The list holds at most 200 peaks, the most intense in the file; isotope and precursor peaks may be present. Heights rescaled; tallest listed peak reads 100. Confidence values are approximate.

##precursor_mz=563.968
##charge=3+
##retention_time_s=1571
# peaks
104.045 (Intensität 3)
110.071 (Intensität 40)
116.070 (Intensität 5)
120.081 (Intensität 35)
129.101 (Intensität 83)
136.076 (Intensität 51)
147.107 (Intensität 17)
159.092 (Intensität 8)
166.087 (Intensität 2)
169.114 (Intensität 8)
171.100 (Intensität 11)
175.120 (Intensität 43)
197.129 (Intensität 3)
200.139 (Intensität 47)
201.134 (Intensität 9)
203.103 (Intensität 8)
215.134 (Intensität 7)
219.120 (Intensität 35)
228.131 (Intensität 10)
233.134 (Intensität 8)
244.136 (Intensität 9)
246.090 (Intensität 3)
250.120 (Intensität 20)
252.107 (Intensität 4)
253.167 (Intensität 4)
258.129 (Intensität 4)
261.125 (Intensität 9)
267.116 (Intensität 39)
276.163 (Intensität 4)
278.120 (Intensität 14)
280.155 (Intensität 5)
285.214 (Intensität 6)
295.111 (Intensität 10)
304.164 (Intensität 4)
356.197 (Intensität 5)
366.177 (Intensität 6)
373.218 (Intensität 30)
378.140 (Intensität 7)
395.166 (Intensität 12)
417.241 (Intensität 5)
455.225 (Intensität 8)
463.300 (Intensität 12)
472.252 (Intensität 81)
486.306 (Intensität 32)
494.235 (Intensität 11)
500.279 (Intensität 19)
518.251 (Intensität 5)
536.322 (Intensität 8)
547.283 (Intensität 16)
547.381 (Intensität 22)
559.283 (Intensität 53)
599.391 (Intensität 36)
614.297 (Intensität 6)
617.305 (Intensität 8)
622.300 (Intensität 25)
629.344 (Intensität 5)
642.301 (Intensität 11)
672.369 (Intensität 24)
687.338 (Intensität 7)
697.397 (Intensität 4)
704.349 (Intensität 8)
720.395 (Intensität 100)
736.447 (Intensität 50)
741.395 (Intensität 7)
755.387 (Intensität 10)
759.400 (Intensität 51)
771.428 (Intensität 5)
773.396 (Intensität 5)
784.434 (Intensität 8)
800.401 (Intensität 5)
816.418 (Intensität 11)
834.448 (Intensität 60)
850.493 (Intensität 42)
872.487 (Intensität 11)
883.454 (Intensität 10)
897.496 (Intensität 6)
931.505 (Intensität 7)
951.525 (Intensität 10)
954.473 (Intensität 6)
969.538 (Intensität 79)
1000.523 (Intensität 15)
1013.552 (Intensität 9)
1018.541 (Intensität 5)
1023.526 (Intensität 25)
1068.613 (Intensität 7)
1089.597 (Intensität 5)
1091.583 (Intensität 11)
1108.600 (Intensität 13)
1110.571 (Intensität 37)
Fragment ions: 175.120 y1 +R, 304.164 y2 +E, 472.252 y4 +PA, 559.283 y5 +S, 672.369 y6 +L, 759.400 y7 +S, 872.487 y8 +L, 969.538 y9 +P, 1068.613 y10 +V, 228.131 b2 +NI, 356.197 b3 +Q, 622.300 b5 +EH, 931.505 b8 +VPL, 1018.541 b9 +S, 455.225 y4-NH3, 741.395 y7-H2O, 951.525 y9-H2O, 704.349 b6-NH3, 800.401 b7-H2O, 1000.523 b9-H2O, 200.139 a2, 366.177 internal EHV, 494.235 internal QEHV, 110.071 imm H
Peptide matches: {"NIQEHVPLSLSPAER": "firm, 99%"}
Backbone bonds with an ion: 11 of 14
Precursor neutral mass: 1688.882 Da

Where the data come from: Digestion of the proteins employed trypsin.